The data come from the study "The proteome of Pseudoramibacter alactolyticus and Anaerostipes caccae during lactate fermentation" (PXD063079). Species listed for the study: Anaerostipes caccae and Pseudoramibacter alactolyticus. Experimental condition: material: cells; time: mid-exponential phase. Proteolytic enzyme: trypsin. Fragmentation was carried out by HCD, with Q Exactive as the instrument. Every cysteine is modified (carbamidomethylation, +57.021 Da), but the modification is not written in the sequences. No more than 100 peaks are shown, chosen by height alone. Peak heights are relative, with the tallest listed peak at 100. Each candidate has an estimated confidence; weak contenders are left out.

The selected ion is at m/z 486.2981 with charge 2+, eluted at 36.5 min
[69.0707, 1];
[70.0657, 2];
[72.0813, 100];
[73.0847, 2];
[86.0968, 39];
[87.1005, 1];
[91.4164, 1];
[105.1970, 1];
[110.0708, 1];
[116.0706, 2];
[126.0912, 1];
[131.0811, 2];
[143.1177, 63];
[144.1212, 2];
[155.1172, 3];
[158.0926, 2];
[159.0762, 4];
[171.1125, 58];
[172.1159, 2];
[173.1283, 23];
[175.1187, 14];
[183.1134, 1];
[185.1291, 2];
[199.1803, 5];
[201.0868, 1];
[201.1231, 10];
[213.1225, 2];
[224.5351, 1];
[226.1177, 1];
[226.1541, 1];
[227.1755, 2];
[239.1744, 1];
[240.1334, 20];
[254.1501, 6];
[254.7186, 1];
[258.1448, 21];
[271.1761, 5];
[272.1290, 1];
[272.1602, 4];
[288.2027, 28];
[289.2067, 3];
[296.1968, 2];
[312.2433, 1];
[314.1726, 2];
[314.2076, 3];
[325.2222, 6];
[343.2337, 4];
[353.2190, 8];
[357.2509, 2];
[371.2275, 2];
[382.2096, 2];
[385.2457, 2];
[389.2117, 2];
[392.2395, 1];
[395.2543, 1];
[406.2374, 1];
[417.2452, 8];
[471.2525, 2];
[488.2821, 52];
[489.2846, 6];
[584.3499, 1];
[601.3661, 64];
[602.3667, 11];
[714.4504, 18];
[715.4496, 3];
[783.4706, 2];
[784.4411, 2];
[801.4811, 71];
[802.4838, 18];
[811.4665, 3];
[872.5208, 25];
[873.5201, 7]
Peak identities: {"72.08": "V immonium", "73.08": "V immonium isotope", "86.10": "L/I immonium", "87.10": "L/I immonium isotope", "131.08": "int AS-CO", "143.12": "a2", "144.12": "a2 isotope", "158.09": "y1-NH3", "159.08": "int AS", "171.11": "b2", "172.12": "b2 isotope", "173.13": "int SL-CO", "175.12": "y1", "183.11": "int SL-H2O", "185.13": "int IA", "199.18": "int LI-CO", "201.09": "int AE", "201.12": "int SL", "227.18": "int LI", "240.13": "b3-H2O", "254.15": "int ASL-H2O", "258.14": "b3", "271.18": "y2-NH3", "272.16": "int ASL", "288.20": "y2", "289.21": "y2 isotope", "296.20": "int SLI-H2O", "314.17": "int IAE", "314.21": "int SLI", "343.23": "a4", "353.22": "b4-H2O", "371.23": "b4", "385.25": "int ASLI", "392.24": "y7-H2O++", "417.25": "y3", "471.25": "y4-NH3", "488.28": "y4", "489.28": "y4 isotope", "601.37": "y5", "602.37": "y5 isotope", "714.45": "y6", "715.45": "y6 isotope", "783.47": "y7-H2O", "801.48": "y7", "802.48": "y7 isotope", "872.52": "y8", "873.52": "y8 isotope"}
Assignment: VASLIAELR [very high, 99%]
Modifications: none | Formula: C43H78N12O13 | Monoisotopic mass: 970.5811 Da | Mass error: +0.5 ppm | Intensity explained: 94% | Bonds covered: 8 of 8 | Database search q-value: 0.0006 | Protein: Alcohol dehydrogenase, iron-dependent (HMP0721_2053, E6MJ68) | Position in protein: 329-337 | Neutral mass: 970.582 Da